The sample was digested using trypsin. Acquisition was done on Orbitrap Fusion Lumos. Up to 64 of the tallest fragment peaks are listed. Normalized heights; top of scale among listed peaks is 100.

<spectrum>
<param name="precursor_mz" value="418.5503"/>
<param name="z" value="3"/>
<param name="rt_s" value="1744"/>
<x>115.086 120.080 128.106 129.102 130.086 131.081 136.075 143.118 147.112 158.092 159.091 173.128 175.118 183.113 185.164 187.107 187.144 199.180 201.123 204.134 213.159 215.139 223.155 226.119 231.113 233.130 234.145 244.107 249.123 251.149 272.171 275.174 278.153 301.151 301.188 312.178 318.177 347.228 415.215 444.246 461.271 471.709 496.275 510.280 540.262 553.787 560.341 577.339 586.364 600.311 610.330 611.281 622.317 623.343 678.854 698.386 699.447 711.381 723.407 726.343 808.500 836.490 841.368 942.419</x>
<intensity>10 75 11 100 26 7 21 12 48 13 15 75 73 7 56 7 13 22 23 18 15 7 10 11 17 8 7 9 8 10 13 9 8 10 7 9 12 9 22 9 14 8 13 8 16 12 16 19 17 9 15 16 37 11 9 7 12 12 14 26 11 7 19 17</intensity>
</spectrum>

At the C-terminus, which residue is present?
Arginine, R.

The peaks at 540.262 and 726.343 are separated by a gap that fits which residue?
The observed gap, 186.081, agrees with the residue mass of tryptophan (W), 186.079.

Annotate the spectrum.
175.118 y1 +R, 312.178 y2 +H, 540.262 y4 +NN, 726.343 y5 +W, 841.368 y6 +D, 942.419 y7 +T, 471.709 y7++, 213.159 b2 +VI, 158.092 y1-NH3, 185.164 a2, 159.091 immonium W

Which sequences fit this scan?
VIVTDWNNHR (prob. 0.99)

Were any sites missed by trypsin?
Zero.

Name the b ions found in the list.
b2.

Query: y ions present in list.
y1, y2, y4, y5, y6 and y7.